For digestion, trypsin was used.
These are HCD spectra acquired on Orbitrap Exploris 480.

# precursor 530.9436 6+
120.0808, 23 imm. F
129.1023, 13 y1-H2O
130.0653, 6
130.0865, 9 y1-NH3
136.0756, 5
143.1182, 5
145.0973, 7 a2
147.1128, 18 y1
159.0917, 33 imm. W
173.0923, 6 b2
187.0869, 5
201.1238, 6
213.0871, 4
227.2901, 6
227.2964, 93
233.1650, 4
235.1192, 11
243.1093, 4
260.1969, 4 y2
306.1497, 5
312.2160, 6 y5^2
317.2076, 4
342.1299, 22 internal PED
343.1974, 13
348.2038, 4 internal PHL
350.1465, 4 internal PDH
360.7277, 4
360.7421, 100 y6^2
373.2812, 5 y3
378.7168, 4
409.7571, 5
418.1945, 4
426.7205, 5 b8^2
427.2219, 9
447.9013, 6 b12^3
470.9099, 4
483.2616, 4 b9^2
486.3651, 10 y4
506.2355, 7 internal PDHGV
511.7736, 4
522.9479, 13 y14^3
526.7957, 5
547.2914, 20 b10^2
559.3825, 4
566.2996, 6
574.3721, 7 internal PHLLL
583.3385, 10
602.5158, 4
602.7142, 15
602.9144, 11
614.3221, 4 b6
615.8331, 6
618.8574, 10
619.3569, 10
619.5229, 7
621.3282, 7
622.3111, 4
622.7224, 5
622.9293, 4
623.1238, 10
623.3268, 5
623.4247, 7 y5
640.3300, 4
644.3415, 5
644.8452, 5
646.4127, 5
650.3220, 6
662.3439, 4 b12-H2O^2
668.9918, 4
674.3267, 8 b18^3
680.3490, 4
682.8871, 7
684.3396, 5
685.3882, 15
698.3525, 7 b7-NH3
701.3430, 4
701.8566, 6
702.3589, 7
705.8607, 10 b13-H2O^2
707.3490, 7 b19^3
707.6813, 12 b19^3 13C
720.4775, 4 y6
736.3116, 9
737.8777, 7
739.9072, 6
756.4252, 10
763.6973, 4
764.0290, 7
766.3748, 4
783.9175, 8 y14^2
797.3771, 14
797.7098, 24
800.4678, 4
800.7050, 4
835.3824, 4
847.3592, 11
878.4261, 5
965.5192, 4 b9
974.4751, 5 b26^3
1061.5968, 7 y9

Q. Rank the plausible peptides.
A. ATGREVTHIQFTSWPDHGVPEDPHLLLK, probability 0.99

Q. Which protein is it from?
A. Receptor-type tyrosine-protein phosphatase C (PTPRC, P08575), residues 806 to 833.

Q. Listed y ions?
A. y1, y2, y3, y4, y5, y6, y9 and y14.

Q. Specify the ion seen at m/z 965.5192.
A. The peak at m/z 965.5192 is b9: the first 9 residues (ATGREVTHI), charge 1+.